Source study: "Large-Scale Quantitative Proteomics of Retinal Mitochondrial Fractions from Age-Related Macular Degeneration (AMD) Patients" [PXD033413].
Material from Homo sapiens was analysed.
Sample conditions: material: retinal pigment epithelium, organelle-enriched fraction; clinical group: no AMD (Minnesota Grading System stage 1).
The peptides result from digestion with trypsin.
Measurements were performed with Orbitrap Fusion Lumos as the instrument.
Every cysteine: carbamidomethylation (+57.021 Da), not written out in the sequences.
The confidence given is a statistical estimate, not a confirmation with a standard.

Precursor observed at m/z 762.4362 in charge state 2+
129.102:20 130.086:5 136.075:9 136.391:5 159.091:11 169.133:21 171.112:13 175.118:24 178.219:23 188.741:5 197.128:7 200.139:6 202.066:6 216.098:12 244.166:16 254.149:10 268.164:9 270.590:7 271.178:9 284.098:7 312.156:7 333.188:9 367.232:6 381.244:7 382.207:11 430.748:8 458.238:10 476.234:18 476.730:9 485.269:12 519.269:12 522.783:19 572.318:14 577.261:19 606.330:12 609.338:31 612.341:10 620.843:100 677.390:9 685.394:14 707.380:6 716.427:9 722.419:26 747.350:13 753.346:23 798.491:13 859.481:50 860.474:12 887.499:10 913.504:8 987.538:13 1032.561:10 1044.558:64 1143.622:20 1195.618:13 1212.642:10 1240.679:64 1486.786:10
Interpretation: LGLPVGQHIYLSAR (99%)
Elemental formula: C70H114N20O18 | Calculated monoisotopic mass: 1522.8620 Da | Explained intensity: 59% | Bond coverage: 10 of 13 | Source protein: NADH-cytochrome b5 reductase 3 (CYB5R3, P00387) | Species: Homo sapiens | Cleavage: one end was not made by the enzyme | Order not fixed by the main ion series: L1-G2, Y10-L11, S12-A13
Peak annotations:
* 136.075 = imm Y
* 169.133 = internal PV-CO
* 171.112 = b2+
* 175.118 = y1+
* 197.128 = internal PV
* 254.149 = internal PVG
* 268.164 = internal GLP
* 333.188 = y3+
* 367.232 = internal GLPV
* 382.207 = internal PVGQ
* 485.269 = y8-H2O++
* 519.269 = internal PVGQH
* 522.783 = y9++
* 572.318 = y10++
* 609.338 = y5+
* 620.843 = y11++
* 677.390 = y12++
* 722.419 = y6+
* 859.481 = y7+
* 987.538 = y8+
* 1044.558 = y9+
* 1143.622 = y10+
* 1240.679 = y11+